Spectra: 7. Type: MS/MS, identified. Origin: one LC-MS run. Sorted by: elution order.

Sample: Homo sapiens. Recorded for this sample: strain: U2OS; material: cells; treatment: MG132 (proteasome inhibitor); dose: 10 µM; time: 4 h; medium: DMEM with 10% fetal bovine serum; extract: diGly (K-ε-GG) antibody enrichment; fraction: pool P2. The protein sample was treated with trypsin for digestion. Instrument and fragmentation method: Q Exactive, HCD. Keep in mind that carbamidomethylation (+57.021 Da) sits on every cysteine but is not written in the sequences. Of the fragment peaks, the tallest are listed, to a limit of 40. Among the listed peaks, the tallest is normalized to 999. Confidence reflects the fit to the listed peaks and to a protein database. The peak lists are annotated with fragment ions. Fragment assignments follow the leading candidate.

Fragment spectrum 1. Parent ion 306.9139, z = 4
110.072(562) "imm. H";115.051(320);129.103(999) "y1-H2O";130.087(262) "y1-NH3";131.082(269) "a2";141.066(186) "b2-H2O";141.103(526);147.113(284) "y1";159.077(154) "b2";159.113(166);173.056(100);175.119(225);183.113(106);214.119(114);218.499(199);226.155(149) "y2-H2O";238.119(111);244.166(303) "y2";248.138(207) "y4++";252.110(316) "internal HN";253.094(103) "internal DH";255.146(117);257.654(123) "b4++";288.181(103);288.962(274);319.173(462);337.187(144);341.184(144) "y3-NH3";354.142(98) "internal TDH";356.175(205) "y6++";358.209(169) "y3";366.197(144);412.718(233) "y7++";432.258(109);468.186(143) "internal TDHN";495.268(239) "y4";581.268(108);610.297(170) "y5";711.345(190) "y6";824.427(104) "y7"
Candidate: ASK[GG]LTDHNPK
Confidence: 0.99
Other contenders: -

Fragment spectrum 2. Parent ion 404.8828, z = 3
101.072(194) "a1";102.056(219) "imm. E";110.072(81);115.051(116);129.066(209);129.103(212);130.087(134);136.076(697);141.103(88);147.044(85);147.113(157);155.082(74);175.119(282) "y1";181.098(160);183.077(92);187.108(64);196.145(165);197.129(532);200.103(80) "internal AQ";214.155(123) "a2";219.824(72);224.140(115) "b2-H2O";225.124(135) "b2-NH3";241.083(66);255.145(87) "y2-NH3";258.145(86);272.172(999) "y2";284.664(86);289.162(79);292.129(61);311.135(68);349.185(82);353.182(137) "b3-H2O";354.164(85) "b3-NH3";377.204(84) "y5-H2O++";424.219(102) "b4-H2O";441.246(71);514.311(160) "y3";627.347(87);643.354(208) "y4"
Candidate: QIEAQEK[GG]PR
Confidence: 0.99
Other contenders: -

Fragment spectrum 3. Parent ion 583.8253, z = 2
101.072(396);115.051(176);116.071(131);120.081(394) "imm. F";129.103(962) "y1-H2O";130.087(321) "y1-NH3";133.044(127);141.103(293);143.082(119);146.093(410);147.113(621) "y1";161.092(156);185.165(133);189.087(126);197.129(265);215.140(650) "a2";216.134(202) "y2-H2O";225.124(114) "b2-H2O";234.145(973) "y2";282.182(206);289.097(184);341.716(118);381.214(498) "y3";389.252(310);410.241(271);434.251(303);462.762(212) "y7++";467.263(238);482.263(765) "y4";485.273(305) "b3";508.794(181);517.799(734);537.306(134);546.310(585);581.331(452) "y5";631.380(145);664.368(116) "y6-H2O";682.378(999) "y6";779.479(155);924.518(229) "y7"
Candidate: ELK[GG]TVTFSK
Confidence: 0.99
Other contenders: -

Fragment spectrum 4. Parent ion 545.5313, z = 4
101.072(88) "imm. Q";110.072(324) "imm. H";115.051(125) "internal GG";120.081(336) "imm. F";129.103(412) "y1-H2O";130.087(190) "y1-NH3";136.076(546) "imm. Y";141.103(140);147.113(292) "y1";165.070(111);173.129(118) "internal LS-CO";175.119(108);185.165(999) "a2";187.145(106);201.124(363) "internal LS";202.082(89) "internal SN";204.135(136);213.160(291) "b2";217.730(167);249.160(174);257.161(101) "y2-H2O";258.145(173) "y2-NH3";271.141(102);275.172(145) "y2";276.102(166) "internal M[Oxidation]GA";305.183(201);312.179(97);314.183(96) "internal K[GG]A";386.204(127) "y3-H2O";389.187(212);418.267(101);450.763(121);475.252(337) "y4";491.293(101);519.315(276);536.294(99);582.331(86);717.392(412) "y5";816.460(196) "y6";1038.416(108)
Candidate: VLSNM[Oxidation]GAHFGGYLVK[GG]AEQK
Confidence: 0.90
Other contenders: -

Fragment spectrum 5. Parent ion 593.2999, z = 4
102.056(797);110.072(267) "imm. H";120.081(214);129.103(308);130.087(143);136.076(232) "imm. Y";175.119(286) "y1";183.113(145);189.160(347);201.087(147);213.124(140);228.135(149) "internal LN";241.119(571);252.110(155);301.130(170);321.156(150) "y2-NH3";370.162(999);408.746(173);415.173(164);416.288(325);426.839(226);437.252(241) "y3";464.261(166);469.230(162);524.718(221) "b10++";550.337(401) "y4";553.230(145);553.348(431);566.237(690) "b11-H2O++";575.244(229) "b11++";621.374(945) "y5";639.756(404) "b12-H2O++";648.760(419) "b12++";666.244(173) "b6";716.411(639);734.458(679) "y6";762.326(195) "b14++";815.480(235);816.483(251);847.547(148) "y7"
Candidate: SSGHCHPDVATM[Oxidation]LNILALVYR
Confidence: 0.99
Other contenders: -

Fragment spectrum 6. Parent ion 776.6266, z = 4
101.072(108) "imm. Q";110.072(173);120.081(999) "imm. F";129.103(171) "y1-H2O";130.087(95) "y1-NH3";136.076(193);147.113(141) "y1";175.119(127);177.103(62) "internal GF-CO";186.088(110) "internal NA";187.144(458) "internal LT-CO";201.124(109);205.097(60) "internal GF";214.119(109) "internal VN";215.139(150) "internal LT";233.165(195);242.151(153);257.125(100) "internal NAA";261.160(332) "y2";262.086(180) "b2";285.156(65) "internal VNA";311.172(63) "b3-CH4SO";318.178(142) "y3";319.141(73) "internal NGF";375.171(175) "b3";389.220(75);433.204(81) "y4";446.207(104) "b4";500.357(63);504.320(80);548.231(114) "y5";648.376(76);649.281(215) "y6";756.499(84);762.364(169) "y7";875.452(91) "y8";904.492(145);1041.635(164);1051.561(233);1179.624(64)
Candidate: M[Oxidation]NLASSFVNGFVNAAFGQDK[GG]LLTDDGNK
Confidence: 0.90
Other contenders: -

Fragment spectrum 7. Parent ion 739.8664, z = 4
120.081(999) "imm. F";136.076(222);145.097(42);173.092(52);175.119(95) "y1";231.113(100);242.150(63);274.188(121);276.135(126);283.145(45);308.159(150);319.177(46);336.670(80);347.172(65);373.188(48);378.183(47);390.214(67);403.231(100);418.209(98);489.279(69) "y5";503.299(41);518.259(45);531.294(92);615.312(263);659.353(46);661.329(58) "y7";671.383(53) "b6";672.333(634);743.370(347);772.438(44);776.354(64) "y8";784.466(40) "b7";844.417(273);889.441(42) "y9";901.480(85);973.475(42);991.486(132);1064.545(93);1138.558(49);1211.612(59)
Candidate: LPM[Oxidation]SIIIVGVGGADFSAM[Oxidation]EFLDGDGGSLR
Confidence: 0.90
Other contenders: -